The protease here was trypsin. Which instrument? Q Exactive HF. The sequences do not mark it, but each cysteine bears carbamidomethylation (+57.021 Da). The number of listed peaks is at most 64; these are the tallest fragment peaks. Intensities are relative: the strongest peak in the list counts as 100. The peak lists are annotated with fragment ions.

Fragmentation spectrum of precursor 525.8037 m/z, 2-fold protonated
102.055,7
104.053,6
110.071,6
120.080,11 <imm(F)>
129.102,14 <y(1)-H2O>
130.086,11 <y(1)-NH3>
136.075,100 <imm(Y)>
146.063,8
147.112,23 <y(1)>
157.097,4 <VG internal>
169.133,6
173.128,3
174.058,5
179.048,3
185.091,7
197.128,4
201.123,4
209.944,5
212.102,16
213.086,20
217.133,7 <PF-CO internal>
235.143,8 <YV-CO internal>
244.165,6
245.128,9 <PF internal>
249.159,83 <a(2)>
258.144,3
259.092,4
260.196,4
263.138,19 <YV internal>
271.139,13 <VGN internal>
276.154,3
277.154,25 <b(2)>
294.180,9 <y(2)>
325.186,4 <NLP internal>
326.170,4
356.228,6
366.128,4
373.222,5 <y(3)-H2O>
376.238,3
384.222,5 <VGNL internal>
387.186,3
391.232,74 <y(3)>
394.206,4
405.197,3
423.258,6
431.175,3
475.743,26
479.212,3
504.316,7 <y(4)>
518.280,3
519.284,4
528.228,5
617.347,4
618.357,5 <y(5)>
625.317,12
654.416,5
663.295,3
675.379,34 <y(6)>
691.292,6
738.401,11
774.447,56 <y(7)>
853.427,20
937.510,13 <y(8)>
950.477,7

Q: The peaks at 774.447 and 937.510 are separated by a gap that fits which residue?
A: Difference 163.063, in line with tyrosine (Y) (residue mass 163.063).

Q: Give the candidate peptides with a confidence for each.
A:
* LYVGNLPFK, probability 0.99
Looks chimeric with: VPDISDYIK [z=2] - 197.128 -> b(2), 260.196 -> y(2), 423.258 -> y(3), 625.317 -> y(5), 738.401 -> y(6), 853.427 -> y(7), 950.477 -> y(8)